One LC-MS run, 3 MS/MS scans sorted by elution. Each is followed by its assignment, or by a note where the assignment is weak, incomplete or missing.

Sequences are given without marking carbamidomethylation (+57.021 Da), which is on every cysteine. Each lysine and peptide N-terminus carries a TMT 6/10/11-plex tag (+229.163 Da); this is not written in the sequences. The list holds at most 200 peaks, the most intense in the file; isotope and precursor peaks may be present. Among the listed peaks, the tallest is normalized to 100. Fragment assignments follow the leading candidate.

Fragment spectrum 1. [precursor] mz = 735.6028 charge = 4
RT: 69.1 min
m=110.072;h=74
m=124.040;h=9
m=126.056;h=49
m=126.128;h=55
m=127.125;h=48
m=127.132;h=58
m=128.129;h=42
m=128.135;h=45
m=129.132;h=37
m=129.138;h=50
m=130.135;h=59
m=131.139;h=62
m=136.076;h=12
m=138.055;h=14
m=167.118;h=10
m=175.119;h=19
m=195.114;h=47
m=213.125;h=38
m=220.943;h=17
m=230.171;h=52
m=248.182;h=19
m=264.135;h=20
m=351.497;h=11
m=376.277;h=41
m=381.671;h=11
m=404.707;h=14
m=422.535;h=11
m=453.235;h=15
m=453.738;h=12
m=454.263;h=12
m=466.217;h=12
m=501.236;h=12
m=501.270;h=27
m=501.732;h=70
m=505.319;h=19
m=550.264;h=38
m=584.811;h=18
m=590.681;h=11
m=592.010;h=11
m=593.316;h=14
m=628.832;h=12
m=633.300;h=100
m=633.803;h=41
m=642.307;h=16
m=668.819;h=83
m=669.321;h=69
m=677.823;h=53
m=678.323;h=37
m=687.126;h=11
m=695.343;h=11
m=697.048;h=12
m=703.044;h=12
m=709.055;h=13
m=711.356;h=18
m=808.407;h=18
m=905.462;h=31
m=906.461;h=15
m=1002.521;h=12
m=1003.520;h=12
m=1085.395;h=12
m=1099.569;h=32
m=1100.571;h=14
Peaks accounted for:
| m/z | ion |
|---|---|
| 175.119 | y1 +R |
| 466.217 | b6++ |
| 501.732 | b7++ +A |
| 550.264 | b8++ +P |
| 642.307 | b10++ +PS |
| 677.823 | b11++ +A |
| 711.356 | y7-H3PO4 |
| 808.407 | y8-H3PO4 |
| 404.707 | y8-H3PO4++ |
| 905.462 | y9-H3PO4 |
| 453.235 | y9-H3PO4++ |
| 1002.521 | y10-H3PO4 |
| 1099.569 | y11-H3PO4 |
| 501.270 | b8-H3PO4++ |
| 593.316 | b10-H3PO4++ |
| 633.300 | b10-H2O++ |
| 628.832 | b11-H3PO4++ |
| 668.819 | b11-H2O++ |
| 167.118 | PP-CO internal |
| 195.114 | PP internal |
| 136.076 | imm(Y) |
| 230.171 | cleaved tag |
| 126.128 | reporter ion |
| 127.125 | reporter ion |
| 127.132 | reporter ion |
| 128.129 | reporter ion |
| 128.135 | reporter ion |
| 129.132 | reporter ion |
| 129.138 | reporter ion |
| 130.135 | reporter ion |
| 131.139 | reporter ion |
| 453.738 | y9-H3PO4++ isotope |
| 633.803 | b10-H2O++ isotope |
| 669.321 | b11-H2O++ isotope |
| 678.323 | b11++ isotope |
| 906.461 | y9-H3PO4 isotope |
| 1003.520 | y10-H3PO4 isotope |
| 1100.571 | y11-H3PO4 isotope |
Candidates, best first:
1) ARSS(+79.97)YGAPPSAPPPPPPPPPQGGS(+79.97)QR - 0.45
2) ARS(+79.97)SYGAPPSAPPPPPPPPPQGGS(+79.97)QR - 0.30
3) ARSSY(+79.97)GAPPSAPPPPPPPPPQGGS(+79.97)QR - 0.10
From protein: Transmembrane protein 121B (Tmem121b, Q99MX7)

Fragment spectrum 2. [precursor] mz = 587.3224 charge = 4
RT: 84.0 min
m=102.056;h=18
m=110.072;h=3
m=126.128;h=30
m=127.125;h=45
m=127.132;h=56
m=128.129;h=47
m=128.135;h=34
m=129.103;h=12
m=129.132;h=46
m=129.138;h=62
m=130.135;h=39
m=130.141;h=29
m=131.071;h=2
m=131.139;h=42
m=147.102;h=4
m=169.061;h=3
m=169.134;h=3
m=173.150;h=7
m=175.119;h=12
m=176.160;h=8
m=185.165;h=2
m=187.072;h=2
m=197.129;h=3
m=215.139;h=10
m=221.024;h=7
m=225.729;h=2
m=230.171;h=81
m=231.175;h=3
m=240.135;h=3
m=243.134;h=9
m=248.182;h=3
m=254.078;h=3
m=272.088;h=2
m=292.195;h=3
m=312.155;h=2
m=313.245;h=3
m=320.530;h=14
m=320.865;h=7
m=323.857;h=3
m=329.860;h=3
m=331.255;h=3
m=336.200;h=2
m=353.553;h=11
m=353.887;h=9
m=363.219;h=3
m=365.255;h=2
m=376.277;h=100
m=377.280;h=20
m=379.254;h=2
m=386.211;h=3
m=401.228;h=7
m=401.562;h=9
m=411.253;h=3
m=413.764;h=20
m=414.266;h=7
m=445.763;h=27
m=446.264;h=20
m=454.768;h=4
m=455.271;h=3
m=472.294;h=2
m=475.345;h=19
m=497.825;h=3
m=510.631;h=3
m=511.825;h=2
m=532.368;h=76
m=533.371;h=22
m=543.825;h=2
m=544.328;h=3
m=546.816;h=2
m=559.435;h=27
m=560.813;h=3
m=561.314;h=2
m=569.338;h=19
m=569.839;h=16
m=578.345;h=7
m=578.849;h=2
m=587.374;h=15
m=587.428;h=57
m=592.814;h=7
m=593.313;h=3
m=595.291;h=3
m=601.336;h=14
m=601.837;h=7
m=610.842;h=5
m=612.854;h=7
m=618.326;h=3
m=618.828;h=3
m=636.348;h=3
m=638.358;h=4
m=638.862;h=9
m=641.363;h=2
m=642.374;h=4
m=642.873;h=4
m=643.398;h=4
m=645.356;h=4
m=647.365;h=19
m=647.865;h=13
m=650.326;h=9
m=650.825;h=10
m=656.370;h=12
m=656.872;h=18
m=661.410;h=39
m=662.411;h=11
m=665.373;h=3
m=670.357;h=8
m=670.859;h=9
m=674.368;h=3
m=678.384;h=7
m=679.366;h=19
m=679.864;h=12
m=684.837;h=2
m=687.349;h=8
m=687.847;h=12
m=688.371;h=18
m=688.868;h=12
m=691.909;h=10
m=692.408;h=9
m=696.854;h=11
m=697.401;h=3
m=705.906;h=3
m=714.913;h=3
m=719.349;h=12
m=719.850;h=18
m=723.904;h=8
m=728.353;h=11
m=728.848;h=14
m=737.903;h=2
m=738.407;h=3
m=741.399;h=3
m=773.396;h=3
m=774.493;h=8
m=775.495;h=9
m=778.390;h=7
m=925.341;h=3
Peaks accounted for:
| m/z | ion |
|---|---|
| 376.277 | y1 +K |
| 475.345 | y2 +V |
| 532.368 | y3 +G |
| 661.410 | y4 +E |
| 774.493 | y5 +L |
| 411.253 | b3++ +M(+15.99)SK |
| 592.814 | b6++ +S(+79.97)PV |
| 650.326 | b7++ +D |
| 643.398 | y4-H2O |
| 445.763 | b4-H3PO4++ |
| 543.825 | b6-H3PO4++ |
| 601.336 | b7-H3PO4++ |
| 684.837 | b8-H2O++ |
| 688.371 | b9-H3PO4++ |
| 728.353 | b9-H2O++ |
| 728.848 | b9-NH3++ |
| 737.903 | b10-H3PO4++ |
| 312.155 | PVD internal |
| 102.056 | imm(E) |
| 230.171 | cleaved tag |
| 126.128 | reporter ion |
| 127.125 | reporter ion |
| 127.132 | reporter ion |
| 128.129 | reporter ion |
| 128.135 | reporter ion |
| 129.132 | reporter ion |
| 129.138 | reporter ion |
| 130.135 | reporter ion |
| 130.141 | reporter ion |
| 131.139 | reporter ion |
| 231.175 | cleaved tag isotope |
| 377.280 | y1 isotope |
| 446.264 | b4-H3PO4++ isotope |
| 533.371 | y3 isotope |
| 544.328 | b6-H3PO4++ isotope |
| 593.313 | b6++ isotope |
| 601.837 | b7-H3PO4++ isotope |
| 650.825 | b7++ isotope |
| 662.411 | y4 isotope |
| 688.868 | b9-H3PO4++ isotope |
| 738.407 | b10-H3PO4++ isotope |
Candidates, best first:
1) M(+15.99)SKS(+79.97)PVDSSVLEGVK - 0.95
Monoisotopic mass: 2345.2522 Da; From protein: PEX5-related protein (Pex5l, Q8C437); Stretches of unproven order: M1-K3, S4-V6, S8-V10

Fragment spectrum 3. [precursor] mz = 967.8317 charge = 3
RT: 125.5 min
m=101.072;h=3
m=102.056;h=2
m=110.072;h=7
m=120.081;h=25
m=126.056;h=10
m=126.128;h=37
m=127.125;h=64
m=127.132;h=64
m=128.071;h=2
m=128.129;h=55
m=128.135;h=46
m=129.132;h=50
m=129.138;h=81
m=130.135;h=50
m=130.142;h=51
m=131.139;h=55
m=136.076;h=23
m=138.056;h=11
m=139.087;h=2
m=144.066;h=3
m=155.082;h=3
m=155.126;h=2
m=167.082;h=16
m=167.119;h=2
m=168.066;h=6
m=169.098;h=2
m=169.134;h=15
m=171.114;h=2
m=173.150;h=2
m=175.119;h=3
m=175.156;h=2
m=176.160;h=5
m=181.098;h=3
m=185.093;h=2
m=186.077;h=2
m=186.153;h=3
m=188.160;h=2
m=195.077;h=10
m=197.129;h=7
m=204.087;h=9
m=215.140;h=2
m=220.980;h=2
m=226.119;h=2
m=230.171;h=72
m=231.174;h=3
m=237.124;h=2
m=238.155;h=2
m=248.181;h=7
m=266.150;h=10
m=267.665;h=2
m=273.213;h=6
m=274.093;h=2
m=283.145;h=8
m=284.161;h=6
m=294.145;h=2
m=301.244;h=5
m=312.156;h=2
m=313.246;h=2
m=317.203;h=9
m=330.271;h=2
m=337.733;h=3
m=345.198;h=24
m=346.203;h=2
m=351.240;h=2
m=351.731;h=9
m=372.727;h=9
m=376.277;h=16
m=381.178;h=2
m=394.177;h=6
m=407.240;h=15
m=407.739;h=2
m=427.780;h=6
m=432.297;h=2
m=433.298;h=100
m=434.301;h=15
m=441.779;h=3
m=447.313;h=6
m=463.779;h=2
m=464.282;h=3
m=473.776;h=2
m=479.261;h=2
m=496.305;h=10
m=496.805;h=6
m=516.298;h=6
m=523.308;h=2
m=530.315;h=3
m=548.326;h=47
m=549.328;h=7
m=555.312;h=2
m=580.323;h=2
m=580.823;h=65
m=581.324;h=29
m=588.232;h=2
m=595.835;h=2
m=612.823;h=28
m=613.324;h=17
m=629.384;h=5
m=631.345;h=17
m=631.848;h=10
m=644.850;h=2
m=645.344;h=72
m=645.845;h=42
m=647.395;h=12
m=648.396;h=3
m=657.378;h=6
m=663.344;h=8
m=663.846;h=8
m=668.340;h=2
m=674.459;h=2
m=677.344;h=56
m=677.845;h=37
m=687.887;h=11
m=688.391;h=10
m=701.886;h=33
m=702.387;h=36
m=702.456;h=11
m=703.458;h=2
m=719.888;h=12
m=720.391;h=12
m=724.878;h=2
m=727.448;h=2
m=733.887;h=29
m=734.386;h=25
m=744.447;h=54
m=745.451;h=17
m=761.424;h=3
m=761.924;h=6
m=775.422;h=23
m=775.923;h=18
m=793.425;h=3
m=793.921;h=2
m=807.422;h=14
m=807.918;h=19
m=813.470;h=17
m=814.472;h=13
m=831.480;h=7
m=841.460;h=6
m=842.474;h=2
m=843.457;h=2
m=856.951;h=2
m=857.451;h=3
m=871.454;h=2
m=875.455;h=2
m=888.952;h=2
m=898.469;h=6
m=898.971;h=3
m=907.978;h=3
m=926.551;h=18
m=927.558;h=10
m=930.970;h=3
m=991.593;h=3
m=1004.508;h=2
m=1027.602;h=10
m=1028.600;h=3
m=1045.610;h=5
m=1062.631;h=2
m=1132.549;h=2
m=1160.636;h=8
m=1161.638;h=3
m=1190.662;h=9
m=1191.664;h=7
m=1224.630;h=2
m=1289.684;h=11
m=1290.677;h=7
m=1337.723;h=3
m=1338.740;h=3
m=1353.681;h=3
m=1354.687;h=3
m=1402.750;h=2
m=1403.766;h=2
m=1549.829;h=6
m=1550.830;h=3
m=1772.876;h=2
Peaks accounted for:
| m/z | ion |
|---|---|
| 376.277 | y1 +K |
| 433.298 | y2 +G |
| 548.326 | y3 +D |
| 647.395 | y4 +V |
| 744.447 | y5 +P |
| 372.727 | y5++ |
| 345.198 | b1 +D |
| 702.456 | b2 +K |
| 351.731 | b2++ |
| 473.776 | b4++ +PM(+15.99) |
| 555.312 | b5++ +Y |
| 1224.630 | b6 +D |
| 612.823 | b6++ |
| 1353.681 | b7 +E |
| 677.344 | b7++ |
| 733.887 | b8++ +I |
| 807.422 | b9++ +F |
| 888.952 | b10++ +Y |
| 530.315 | y3-H2O |
| 266.150 | y3-NH3++ |
| 629.384 | y4-H2O |
| 813.470 | y6-H3PO4 |
| 407.240 | y6-H3PO4++ |
| 926.551 | y7-H3PO4 |
| 463.779 | y7-H3PO4++ |
| 1027.602 | y8-H3PO4 |
| 1190.662 | y9-H3PO4 |
| 595.835 | y9-H3PO4++ |
| 1337.723 | y10-H3PO4 |
| 1045.610 | b5-CH4SO |
| 1160.636 | b6-CH4SO |
| 1289.684 | b7-CH4SO |
| 668.340 | b7-H2O++ |
| 724.878 | b8-H2O++ |
| 1549.829 | b9-CH4SO |
| 930.970 | b11-NH3++ |
| 317.203 | a1 |
| 674.459 | a2 |
| 169.134 | PV-CO internal |
| 197.129 | PV internal |
| 215.140 | TL internal |
| 312.156 | PVD internal |
| 102.056 | imm(E) |
| 120.081 | imm(F) |
| 136.076 | imm(Y) |
| 230.171 | cleaved tag |
| 126.128 | reporter ion |
| 127.125 | reporter ion |
| 127.132 | reporter ion |
| 128.129 | reporter ion |
| 128.135 | reporter ion |
| 129.132 | reporter ion |
| 129.138 | reporter ion |
| 130.135 | reporter ion |
| 130.142 | reporter ion |
| 131.139 | reporter ion |
| 231.174 | cleaved tag isotope |
| 346.203 | b1 isotope |
| 407.739 | y6-H3PO4++ isotope |
| 434.301 | y2 isotope |
| 549.328 | y3 isotope |
| 613.324 | b6++ isotope |
| 648.396 | y4 isotope |
| 677.845 | b7++ isotope |
| 703.458 | b2 isotope |
| 734.386 | b8++ isotope |
| 745.451 | y5 isotope |
| 807.918 | b9++ isotope |
| 814.472 | y6-H3PO4 isotope |
| 927.558 | y7-H3PO4 isotope |
| 1028.600 | y8-H3PO4 isotope |
| 1161.638 | b6-CH4SO isotope |
| 1191.664 | y9-H3PO4 isotope |
| 1290.677 | b7-CH4SO isotope |
| 1354.687 | b7 isotope |
| 1550.830 | b9-CH4SO isotope |
Candidates, best first:
1) DKPM(+15.99)YDEIFYTLS(+79.97)PVDGK - 0.98
Monoisotopic mass: 2900.4528 Da; From protein: EH domain-containing protein 3 (Ehd3, Q9QXY6); Stretches of unproven order: P3-M4, T11-S13

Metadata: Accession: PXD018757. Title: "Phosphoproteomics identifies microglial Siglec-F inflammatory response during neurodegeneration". Sampled organism(s): Mus musculus. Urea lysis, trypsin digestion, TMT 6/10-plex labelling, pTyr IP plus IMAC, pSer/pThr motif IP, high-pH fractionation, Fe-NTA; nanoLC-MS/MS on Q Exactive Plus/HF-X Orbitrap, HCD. Cleaved with trypsin. Precursors were fragmented using HCD.